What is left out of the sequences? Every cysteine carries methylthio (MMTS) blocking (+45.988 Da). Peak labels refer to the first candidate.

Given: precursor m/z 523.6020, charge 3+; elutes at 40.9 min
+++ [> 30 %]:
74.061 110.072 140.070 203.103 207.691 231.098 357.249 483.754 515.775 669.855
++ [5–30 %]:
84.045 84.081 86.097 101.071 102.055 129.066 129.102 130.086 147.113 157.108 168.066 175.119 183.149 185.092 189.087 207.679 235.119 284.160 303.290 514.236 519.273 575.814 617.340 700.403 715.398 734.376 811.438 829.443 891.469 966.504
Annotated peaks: a2 at 203.103; y12(2+) at 669.855; y8(2+) at 483.754; b2 at 231.098; y1(2+) at 74.061; immonium H at 110.072; y3 at 357.249; y1 at 147.113; y1-18 at 129.102; immonium L/I at 86.097; immonium Q at 101.071; y7 at 829.443; immonium K-17 at 84.081; immonium E-18 at 84.045; immonium E at 102.055; y9(2+) at 519.273; y8 at 966.504; internal-ST at 189.087; y1-17 at 130.086; y6 at 700.403; y7-18 at 811.438; y13(2+) at 734.376; y10(2+) at 575.814
Assignment: TESTLAHESQQPIK
Confidence in the match: 99%
Modifications: none
Elemental formula: C66H109N19O25
Monoisotopic mass: 1567.7842 Da
Error: -0.0 ppm
Measured neutral mass: 1567.784 Da
Order taken from the database: S3-T4, S9-Q11, P12-I13

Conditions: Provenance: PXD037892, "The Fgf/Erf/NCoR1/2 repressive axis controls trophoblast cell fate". The sample was sourced from Mus musculus. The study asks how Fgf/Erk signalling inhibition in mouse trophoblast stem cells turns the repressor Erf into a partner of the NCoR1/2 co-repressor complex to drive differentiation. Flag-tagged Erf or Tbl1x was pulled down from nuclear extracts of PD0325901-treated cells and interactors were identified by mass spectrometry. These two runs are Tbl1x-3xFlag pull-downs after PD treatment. Conditions of this sample: strain: TSGFP trophoblast stem cell line; material: trophoblast stem cells; genotype: Tbl1x-3xFlag overexpression; treatment: PD0325901; dose: 3 µM; extract: anti-FLAG co-immunoprecipitation of nuclear extract, on-bead digest; method: Q Exactive HF. Digestion protease: trypsin. Fragmentation | HCD.